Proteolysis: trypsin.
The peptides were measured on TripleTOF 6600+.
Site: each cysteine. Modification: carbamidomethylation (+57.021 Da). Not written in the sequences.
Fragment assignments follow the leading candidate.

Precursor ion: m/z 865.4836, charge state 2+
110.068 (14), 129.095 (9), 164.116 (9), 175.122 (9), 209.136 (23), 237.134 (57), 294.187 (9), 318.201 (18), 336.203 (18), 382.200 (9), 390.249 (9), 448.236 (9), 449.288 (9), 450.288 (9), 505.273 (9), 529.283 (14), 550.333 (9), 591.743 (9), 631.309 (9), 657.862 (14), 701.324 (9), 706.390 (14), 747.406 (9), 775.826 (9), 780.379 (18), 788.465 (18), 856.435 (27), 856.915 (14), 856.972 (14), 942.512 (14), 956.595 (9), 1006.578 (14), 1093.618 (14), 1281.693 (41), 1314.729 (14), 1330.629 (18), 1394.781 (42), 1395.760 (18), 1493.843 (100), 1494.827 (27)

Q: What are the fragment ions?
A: {"y1 +R": 175.122, "y3 +SK": 390.249, "y4 +D": 505.273, "y7 +AVL": 788.465, "y9 +FA": 1006.578, "y10 +S": 1093.618, "y12 +TS": 1281.693, "y13 +I": 1394.781, "y14 +V": 1493.843, "y14++": 747.406, "b2 +HV": 237.134, "b3 +V": 336.203, "b4 +I": 449.288, "b5 +T": 550.333, "b9": 942.512, "b3-H2O": 318.201, "b7-H2O": 706.390, "a2": 209.136, "prec-NH3++": 856.972, "immonium H": 110.068}

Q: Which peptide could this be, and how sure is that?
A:
- HVVITSSFAAVLDSKR, probability 99%

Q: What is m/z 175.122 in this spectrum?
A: Assignment for m/z 175.122: y1, i.e. the last residue (R), charge 1+.